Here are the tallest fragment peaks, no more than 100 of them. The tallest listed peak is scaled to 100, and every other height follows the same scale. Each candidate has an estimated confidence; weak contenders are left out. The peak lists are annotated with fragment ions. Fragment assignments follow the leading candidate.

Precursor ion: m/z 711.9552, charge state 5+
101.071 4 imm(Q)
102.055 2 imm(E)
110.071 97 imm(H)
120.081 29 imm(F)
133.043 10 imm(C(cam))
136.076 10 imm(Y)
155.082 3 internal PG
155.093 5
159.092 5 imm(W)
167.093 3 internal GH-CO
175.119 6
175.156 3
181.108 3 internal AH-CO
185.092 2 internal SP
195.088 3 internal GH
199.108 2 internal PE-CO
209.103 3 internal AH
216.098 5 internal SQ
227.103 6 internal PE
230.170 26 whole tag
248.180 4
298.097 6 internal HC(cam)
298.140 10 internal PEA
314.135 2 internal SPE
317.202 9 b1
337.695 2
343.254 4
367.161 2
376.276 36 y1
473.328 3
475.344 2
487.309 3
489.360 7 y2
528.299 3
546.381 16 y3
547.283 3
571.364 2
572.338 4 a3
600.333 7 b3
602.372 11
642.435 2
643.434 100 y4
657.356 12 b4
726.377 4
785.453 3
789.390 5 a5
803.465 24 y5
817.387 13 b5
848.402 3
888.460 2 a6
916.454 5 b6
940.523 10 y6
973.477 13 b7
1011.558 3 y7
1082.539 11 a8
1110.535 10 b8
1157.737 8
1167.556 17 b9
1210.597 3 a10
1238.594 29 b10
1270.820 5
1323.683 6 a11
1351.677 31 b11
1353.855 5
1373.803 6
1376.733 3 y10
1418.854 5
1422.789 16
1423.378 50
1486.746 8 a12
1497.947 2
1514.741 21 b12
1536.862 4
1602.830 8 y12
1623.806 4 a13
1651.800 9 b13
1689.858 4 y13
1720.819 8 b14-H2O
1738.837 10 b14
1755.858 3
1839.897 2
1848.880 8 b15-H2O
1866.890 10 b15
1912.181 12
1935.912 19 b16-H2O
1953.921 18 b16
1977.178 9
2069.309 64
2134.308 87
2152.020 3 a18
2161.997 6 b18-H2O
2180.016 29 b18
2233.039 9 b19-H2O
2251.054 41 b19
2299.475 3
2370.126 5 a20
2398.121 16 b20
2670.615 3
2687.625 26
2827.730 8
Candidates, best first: {"(tmt)-SPWGC(cam)VGHGALYHSQSPEAFFAHC(cam)PGIK(tmt)": "secure"}
Chemical formula: C156[13C]8H237N41[15N]2O42S2
Monoisotopic mass: 3554.7382 Da
Mass error: +0.4 ppm
Intensity explained: 69%
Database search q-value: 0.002
Source protein: 2-oxoisovalerate dehydrogenase subunit beta, mitochondrial (BCKDHB, P21953)
Protein positions: 184-211
Neutral mass: 3554.740 Da
Residues the ladder does not order: P2-W3, P17-E18

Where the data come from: The sample was obtained from Homo sapiens. Sample conditions: material: esophageal biopsy; multiplexed: Barrett's esophagus, paired adjacent normal and non-Barrett's control biopsies. Peptides were generated by digestion with trypsin. The instrument was Q Exactive HF-X. Note that fragments of known charge are reported as if singly charged.